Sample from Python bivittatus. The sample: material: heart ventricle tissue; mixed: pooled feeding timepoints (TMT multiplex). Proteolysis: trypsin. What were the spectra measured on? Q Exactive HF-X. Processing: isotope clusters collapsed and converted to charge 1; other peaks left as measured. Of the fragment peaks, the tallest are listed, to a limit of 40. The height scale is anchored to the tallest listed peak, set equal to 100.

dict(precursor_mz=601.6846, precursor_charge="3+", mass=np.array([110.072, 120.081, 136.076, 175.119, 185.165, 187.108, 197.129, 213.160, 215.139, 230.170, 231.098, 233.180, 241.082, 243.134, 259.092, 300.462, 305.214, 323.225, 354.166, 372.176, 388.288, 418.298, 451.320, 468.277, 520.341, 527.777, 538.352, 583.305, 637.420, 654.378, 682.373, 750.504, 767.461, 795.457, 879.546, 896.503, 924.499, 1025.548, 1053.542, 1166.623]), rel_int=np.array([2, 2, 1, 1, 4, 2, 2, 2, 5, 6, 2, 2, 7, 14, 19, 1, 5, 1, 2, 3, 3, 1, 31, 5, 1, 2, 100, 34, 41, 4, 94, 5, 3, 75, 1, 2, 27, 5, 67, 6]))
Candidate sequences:
- [TMTpro]-YDVLEELVSK[TMTpro]: 99%
Error: -0.2 ppm | Share of listed intensity explained: 96% | Bonds covered: 9 of 9 | Protein: M-AAA protease-interacting protein 1, mitochondrial (MAIP1, A0A9F2R0G7) | Protein's organism: Python bivittatus | Order taken from the database: none
Ions assigned:
y(1): 451.320
y(2): 538.352
y(3): 637.420
y(4): 750.504
y(5): 879.546
b(1): 468.277
b(2): 583.305
b(3): 682.373
b(4): 795.457
b(5): 924.499
b(6): 1053.542
b(7): 1166.623
y(2)-H2O: 520.341
a(3): 654.378
a(4): 767.461
a(5): 896.503
a(6): 1025.548
int VL-CO: 185.165
int VS: 187.108
int VL: 213.160
int LE-CO: 215.139
int EE-CO: 231.098
int EE-H2O: 241.082
int LE: 243.134
int EE: 259.092
int LEE-H2O: 354.166
int LEE: 372.176
imm. Y: 136.076
intact tag: 305.214